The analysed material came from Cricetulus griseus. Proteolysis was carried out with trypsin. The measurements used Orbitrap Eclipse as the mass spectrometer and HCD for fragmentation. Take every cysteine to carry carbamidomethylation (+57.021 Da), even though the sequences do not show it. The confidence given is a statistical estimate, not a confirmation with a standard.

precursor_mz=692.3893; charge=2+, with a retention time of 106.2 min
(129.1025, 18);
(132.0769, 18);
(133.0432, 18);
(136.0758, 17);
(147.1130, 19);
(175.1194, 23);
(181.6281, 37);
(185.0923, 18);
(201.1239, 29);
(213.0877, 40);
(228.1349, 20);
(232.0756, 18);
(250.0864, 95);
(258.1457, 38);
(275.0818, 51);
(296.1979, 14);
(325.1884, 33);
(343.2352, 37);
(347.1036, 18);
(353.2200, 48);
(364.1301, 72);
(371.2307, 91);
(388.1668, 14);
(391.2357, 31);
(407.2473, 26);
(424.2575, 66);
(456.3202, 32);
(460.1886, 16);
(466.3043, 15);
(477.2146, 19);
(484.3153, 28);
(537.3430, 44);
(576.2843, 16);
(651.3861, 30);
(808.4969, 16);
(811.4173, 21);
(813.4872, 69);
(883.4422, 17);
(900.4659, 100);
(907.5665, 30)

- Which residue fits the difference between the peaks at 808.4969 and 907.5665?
  The spacing comes out at 99.0696. That corresponds to valine (V), residue mass 99.0684.

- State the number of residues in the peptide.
  It contains 14 residues.

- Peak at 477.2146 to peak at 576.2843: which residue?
  Difference 99.0697, in line with valine (V) (residue mass 99.0684).

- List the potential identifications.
  ISLGLPVGAVINCA
Certainty: 99%

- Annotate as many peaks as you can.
  * 250.0864 = y2
* 364.1301 = y3
* 477.2146 = y4
* 576.2843 = y5
* 900.4659 = y9
* 201.1239 = b2
* 371.2307 = b4
* 484.3153 = b5
* 808.4969 = b9
* 907.5665 = b10
* 232.0756 = y2-H2O
* 347.1036 = y3-NH3
* 460.1886 = y4-NH3
* 883.4422 = y9-NH3
* 296.1979 = b3-H2O
* 353.2200 = b4-H2O
* 466.3043 = b5-H2O
* 343.2352 = a4
* 456.3202 = a5
* 228.1349 = internal IN
* 258.1457 = internal SLG
* 275.0818 = internal NC
* 325.1884 = internal PVGA
* 388.1668 = internal INC
* 424.2575 = internal PVGAV
* 537.3430 = internal PVGAVI
* 133.0432 = imm(C(cam))

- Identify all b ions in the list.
  b2, b4, b5, b9 and b10.

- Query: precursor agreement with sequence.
  Error +3.5 ppm vs. calculated m/z 692.3869.